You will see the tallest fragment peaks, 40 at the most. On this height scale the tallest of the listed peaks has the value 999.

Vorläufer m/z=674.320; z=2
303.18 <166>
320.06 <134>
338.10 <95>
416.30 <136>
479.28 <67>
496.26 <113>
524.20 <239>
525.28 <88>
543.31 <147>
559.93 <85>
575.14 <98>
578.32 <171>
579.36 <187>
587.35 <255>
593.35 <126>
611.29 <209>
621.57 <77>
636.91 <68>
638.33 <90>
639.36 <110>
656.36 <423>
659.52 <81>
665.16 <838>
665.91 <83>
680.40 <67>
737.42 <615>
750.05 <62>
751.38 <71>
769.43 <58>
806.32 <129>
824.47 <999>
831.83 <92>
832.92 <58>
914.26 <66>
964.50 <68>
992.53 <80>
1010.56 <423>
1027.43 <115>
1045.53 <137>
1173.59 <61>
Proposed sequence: SSYWSGTYIGAR
Confidence in the match: 99%
Runners-up: none found
Modified residues: none | Formula: C61H86N16O19 | Theoretical neutral mass: 1346.6255 Da | Share of listed intensity explained: 75% | Bonds covered: 8 of 11 | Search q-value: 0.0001 | Protein's organism: Bacillus subtilis | Measured neutral mass: 1346.625 Da | Order taken from the database: G10-R12
Fragment matches:
- 824.47: y8
- 665.16: parent-H2O++
- 737.42: y7
- 1010.56: y9
- 587.35: y10++
- 524.20: b4
- 611.29: b5
- 579.36: y5
- 578.32: y10-H2O++
- 303.18: y3
- 1045.53: b9
- 416.30: y4
- 320.06: b3-H2O
- 593.35: b5-H2O
- 1027.43: b9-H2O
- 496.26: a4
- 338.10: b3
- 525.28: b4 iso1
- 992.53: y9-H2O
- 751.38: b7-H2O
- 680.40: y6
- 914.26: b8-H2O
- 769.43: b7

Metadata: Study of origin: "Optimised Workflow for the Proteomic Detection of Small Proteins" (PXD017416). Origin (species): Bacillus subtilis subsp. subtilis str. 168. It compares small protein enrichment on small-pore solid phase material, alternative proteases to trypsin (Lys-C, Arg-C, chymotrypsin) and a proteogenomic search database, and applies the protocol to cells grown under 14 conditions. Conditions of this sample: strain: 168 trp+; material: cells; extract: trypsin digest; method: LTQ Orbitrap Elite, CID. Proteins were cut into peptides with trypsin. Fragmentation: CID. Expect fragment mass errors of up to 0.5 m/z.